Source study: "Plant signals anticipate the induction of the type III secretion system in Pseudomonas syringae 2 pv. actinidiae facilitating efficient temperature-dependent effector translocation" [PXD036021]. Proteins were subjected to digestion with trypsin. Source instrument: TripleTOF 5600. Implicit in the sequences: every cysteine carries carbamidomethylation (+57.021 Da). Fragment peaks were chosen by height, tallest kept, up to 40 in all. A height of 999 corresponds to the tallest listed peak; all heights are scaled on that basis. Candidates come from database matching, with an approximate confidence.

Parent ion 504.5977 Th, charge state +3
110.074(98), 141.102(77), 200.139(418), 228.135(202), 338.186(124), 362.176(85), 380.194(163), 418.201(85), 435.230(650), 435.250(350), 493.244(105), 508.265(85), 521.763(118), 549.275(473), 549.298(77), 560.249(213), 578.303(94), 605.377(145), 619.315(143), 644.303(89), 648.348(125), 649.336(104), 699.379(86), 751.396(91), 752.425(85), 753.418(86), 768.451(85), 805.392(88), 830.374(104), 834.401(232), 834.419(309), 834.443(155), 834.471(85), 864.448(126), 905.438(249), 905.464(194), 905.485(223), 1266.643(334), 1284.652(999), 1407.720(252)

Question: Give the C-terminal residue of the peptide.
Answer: R, that is, arginine.

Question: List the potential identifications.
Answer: NIELHAWVNPYR (high)

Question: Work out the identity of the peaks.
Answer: 110.074 imm(H) | 200.139 a2+ | 228.135 b2+ | 338.186 y2+ | 380.194 int. ELH | 418.201 y3-NH3+ | 435.230 y3+ | 508.265 int. LHAW | 521.763 y8++ | 549.275 y4+ | 578.303 y9++ | 648.348 y5+ | 699.379 y11++ | 834.419 y6+ | 864.448 b7+ | 905.464 y7+ | 1266.643 y10-H2O+ | 1284.652 y10+